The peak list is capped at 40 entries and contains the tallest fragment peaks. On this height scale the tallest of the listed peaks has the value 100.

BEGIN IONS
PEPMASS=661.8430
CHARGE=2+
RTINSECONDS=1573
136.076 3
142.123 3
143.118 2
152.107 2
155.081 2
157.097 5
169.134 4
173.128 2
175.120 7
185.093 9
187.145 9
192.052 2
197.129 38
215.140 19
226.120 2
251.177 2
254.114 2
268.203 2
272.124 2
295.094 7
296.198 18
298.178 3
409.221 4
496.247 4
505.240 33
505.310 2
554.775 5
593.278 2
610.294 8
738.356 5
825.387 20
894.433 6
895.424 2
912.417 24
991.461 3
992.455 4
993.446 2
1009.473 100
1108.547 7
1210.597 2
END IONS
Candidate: LTVPSSQNSSFR
Confidence: 99%
PTMs: none
Theoretical neutral mass: 1321.6626 Da
Matched intensity: 86%
Protein: Basement membrane-specific heparan sulfate proteoglycan core protein (Hspg2, Q05793)
Residues: 2329-2340
Neutral mass: 1321.671 Da
Ion assignments: 157.10 = internal PS-CO, 175.12 = y1, 185.09 = internal PS, 187.15 = a2, 197.13 = b2-H2O, 215.14 = b2, 254.11 = internal PSS-H2O, 272.12 = internal PSS, 296.20 = b3-H2O, 298.18 = internal TVP, 409.22 = y3, 505.24 = y9++, 554.78 = y10++, 610.29 = y5, 738.36 = y6, 825.39 = y7, 912.42 = y8, 991.46 = y9-H2O, 992.46 = y9-NH3, 1009.47 = y9, 1108.55 = y10

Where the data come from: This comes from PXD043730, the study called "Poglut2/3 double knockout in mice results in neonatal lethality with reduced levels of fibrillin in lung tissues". Source organism: Mus musculus. Enzymatic digestion was performed using trypsin. How were the spectra acquired? On Q Exactive, using HCD.